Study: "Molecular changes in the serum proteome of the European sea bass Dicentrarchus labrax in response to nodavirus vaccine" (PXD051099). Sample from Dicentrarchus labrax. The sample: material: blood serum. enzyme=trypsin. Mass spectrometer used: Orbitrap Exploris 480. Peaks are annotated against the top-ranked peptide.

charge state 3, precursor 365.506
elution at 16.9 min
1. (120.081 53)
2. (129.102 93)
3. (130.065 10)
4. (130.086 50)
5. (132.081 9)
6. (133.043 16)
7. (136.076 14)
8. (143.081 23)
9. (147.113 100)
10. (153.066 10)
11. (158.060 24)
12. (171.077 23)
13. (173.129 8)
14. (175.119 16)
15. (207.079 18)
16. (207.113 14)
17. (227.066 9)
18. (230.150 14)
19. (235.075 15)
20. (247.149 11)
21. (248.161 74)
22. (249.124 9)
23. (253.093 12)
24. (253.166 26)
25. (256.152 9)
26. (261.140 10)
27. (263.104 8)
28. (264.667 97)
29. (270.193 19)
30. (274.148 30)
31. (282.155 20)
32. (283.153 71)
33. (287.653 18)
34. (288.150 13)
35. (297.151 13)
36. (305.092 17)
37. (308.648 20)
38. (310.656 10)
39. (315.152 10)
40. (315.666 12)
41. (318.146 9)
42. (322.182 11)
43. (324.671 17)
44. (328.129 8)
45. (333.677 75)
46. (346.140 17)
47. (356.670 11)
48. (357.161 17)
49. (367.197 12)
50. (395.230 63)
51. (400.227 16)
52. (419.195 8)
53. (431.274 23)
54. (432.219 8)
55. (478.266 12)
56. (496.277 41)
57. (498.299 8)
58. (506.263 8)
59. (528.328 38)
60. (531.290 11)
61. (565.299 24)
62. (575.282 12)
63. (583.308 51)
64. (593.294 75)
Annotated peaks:
mz,ion
147.113,y1
431.274,y3
528.328,y4
264.667,y4++
322.182,y5++
305.092,b3
129.102,y1-H2O
130.086,y1-NH3
256.152,y4-NH3++
133.043,a1
120.081,F immonium
Ranking:
  C[Carbamidomethyl]GSFDPQRK, confident
Modified residues: carbamidomethylation on C1
Elemental formula: C45H71N15O15S
Calculated monoisotopic mass: 1093.4975 Da
Share of listed intensity explained: 32%
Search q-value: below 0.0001
From protein: Vitronectin b (vtnb, A0A8C4D8N5)
Location: 28-36